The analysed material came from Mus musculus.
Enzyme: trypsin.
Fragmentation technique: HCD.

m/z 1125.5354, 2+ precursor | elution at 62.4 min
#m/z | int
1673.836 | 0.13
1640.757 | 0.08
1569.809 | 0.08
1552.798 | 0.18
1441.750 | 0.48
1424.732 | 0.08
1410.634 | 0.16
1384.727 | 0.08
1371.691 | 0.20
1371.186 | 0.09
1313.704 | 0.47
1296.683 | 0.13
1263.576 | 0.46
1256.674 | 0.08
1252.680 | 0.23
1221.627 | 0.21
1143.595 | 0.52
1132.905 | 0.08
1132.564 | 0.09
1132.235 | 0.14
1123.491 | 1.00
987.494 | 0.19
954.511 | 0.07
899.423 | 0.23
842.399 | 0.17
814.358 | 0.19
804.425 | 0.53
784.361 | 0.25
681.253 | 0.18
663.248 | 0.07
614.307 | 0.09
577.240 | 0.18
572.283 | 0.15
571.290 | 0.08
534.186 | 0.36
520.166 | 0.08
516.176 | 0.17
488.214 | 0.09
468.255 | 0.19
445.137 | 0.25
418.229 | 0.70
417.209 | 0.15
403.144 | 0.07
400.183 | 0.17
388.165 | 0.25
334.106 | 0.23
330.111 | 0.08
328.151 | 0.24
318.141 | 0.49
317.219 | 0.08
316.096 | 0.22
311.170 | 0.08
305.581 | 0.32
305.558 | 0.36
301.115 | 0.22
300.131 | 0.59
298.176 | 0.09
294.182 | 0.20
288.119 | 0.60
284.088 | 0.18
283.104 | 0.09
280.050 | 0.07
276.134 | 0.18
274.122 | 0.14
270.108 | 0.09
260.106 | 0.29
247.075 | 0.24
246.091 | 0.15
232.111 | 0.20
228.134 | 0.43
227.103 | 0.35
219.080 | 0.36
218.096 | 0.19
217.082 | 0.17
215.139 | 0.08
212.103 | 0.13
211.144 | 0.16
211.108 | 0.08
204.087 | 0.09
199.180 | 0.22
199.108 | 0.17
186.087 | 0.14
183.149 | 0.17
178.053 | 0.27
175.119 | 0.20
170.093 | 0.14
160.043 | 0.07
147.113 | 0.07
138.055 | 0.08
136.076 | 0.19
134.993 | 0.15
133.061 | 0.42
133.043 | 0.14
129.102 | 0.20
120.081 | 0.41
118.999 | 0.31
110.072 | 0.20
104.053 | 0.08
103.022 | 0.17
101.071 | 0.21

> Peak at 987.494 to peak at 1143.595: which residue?
The distance between the peaks is 156.101, which fits the residue mass of arginine (R), 156.101.

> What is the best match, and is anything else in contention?
  DMSEAFQGAGIRPSLLC(+57.02)VQGN (prob. 99%)

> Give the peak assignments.
y1 133.06
y3 318.14
y4 417.21
y5 577.24
y9 987.49
y10 1143.60
y11 1256.67
y12 1313.70
y13 1384.73
y14 1441.75
y15 1569.81
b2 247.08
b3 334.11
b5 534.19
b6 681.25
b12 1263.58
b16 1673.84
y3-H2O 300.13
y3-NH3 301.12
y4-NH3 400.18
y12-NH3 1296.68
y14-NH3 1424.73
y15-NH3 1552.80
b3-H2O 316.10
b4-H2O 445.14
b5-H2O 516.18
b6-H2O 663.25
a2 219.08
int(GAG) 186.09
int(SEA-H2O) 270.11
int(SEA) 288.12
int(PSL) 298.18
int(C(+57.02)VQ) 388.17
int(PSLLC(+57.02)) 571.29
imm. Q 101.07
imm. M 104.05
imm. F 120.08
imm. C(cam) 133.04

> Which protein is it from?
Melanotransferrin (Meltf, Q9R0R1), residues 38 to 58.